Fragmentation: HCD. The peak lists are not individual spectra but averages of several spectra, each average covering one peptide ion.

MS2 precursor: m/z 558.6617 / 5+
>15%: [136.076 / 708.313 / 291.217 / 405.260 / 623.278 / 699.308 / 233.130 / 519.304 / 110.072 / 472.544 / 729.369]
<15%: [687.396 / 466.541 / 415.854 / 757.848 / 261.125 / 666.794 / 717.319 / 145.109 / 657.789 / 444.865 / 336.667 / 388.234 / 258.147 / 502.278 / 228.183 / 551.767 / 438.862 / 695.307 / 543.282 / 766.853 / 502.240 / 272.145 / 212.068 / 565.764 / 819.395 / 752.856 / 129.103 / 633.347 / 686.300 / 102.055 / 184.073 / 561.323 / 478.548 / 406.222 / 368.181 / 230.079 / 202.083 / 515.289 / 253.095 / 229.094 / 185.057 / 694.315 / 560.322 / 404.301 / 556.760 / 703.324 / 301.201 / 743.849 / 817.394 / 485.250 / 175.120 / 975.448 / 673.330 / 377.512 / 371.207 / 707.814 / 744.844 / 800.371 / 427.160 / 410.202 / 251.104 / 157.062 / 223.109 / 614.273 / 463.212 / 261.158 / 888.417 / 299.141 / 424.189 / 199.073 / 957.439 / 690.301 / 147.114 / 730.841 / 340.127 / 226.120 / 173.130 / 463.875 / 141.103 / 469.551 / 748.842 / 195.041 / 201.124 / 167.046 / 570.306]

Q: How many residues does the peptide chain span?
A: 21 amino acid residues.

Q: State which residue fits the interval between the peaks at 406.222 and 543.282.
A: The residue mass of histidine (H) is 137.059, which matches the gap of 137.060.

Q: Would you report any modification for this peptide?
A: Yes, an iTRAQ 4-plex tag on the N-terminus and an iTRAQ 4-plex tag on K21.

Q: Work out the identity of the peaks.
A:
immonium E	102.055
immonium H	110.072
immonium Y	136.076
cleaved tag	145.109
int TV-28	173.130
int SN-18	184.073
int TV	201.124
int SN	202.083
int YS-28	223.109
int NN	229.094
int PY-28	233.130
int YS	251.104
int HD	253.095
int PY	261.125
b3^2+	272.145
y1	291.217
b4^2+	336.667
int SHD	340.127
b8^3+	377.512
y2-17	388.234
y2	405.260
b2	406.222
b5^2+	410.202
b9^3+	415.854
int PYY	424.189
int SSHD	427.160
b10^3+	444.865
b11^3+	478.548
y3-17	502.278
a3	515.289
y3	519.304
b3	543.282
b8-18^2+	556.760
b8^2+	565.764
b9-18^2+	614.273
b9^2+	623.278
y4	633.347
b10-18^2+	657.789
b10^2+	666.794
b11-18^2+	708.313
b11^2+	717.319
y11^2+	729.369
b12-18^2+	757.848
b12^2+	766.853
y6-17	817.394
b5	819.395
b6-18	888.417
b7-18	975.448

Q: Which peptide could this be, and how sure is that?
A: (itraq4)-NFHEFSSHDSTVPYYSNNNNK(itraq4), 0.99

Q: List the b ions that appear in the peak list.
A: b2, b3, b4, b5, b8, b9, b10, b11 and b12.

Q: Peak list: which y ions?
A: y1, y2, y3, y4 and y11.

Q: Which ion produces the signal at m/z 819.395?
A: What appears at m/z 819.395 is b5, namely the first 5 residues (NFHEF), charge 1+.